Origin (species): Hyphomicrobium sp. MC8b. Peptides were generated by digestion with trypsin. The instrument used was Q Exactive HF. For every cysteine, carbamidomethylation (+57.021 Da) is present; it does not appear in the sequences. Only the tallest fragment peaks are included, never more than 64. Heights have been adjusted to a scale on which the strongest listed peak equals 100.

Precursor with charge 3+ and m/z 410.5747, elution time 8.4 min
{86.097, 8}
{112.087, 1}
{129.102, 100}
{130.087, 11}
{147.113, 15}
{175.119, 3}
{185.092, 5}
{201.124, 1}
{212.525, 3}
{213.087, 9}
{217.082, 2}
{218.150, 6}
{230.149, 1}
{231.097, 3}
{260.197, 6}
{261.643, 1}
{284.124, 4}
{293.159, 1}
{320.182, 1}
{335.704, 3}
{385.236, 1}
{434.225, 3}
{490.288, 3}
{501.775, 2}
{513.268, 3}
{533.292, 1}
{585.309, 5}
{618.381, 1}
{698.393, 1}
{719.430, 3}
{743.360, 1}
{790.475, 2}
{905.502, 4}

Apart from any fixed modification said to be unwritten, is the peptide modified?
No, there is none to report.

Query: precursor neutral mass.
1228.702 Da, obtained as 3 × (m/z − 1.00728).

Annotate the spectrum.
147.113 = y1 | 260.197 = y2 | 490.288 = y4 | 618.381 = y5 | 719.430 = y6 | 790.475 = y7 | 905.502 = y8 | 501.775 = y9²⁺ | 129.102 = y1-H2O | 130.087 = y1-NH3 | 284.124 = internal PDA | 513.268 = internal PDATK | 86.097 = imm. L/I

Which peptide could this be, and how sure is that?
{"VKPDATKTEIK": "confident"}

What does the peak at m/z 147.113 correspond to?
That peak, m/z 147.113, is y1: the last residue (K), charge 1+.

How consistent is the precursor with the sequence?
m/z calculated: 410.5748. Resulting error: -0.4 ppm.